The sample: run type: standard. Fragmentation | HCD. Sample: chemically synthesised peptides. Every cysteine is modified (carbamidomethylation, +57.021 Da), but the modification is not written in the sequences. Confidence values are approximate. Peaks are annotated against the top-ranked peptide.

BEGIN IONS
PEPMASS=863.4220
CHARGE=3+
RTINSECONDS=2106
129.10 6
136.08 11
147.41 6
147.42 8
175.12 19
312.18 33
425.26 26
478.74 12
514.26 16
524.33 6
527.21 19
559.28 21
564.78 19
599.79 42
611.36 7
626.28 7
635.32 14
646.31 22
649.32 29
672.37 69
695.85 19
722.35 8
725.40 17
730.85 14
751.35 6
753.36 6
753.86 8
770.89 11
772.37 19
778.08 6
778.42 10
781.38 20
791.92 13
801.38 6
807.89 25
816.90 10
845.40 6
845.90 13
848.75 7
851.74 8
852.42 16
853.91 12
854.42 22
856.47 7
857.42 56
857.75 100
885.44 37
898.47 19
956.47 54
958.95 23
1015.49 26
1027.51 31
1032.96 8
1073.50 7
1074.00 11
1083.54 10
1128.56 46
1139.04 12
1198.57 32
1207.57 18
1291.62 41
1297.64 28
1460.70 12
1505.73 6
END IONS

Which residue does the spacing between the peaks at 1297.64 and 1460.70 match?
The gap equals 163.06 and corresponds to tyrosine (Y), which has a residue mass of 163.06.

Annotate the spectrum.
* 136.08 = Y immonium
* 175.12 = y1
* 312.18 = y2
* 425.26 = y3
* 478.74 = y8^2+
* 514.26 = y9^2+
* 524.33 = y4
* 527.21 = PEGQD internal
* 559.28 = b5
* 564.78 = y10^2+
* 599.79 = b11^2+
* 611.36 = y5
* 626.28 = PEGQDV internal
* 646.31 = y11^2+
* 649.32 = b12^2+
* 672.37 = b6
* 695.85 = y12^2+
* 722.35 = b13-NH3^2+
* 725.40 = y6
* 730.85 = b13^2+
* 753.36 = y13^2+
* 753.86 = y13^2+ isotope
* 772.37 = b14-H2O^2+
* 781.38 = b14^2+
* 807.89 = b15-H2O^2+
* 816.90 = b15^2+
* 845.90 = y15^2+
* 852.42 = b16^2+
* 857.42 = p-H2O^3+
* 857.75 = p-NH3^3+
* 885.44 = y7
* 898.47 = b8
* 956.47 = y8
* 958.95 = y17^2+
* 1015.49 = y18^2+
* 1027.51 = y9
* 1032.96 = b19^2+
* 1073.50 = b20-H2O^2+
* 1074.00 = b20-NH3^2+
* 1083.54 = b10
* 1128.56 = y10
* 1139.04 = b21^2+
* 1198.57 = b11
* 1207.57 = b22^2+
* 1291.62 = y11
* 1297.64 = b12
* 1460.70 = b13

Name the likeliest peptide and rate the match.
RVSTDLPEGQDVYTAACNSVIHR
Confidence: confident, 99%

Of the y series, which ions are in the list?
y1, y2, y3, y4, y5, y6, y7, y8, y9, y10, y11, y12, y13, y15, y17 and y18.

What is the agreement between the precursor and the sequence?
That is an error of -0.3 ppm, since the calculated m/z is 863.4222.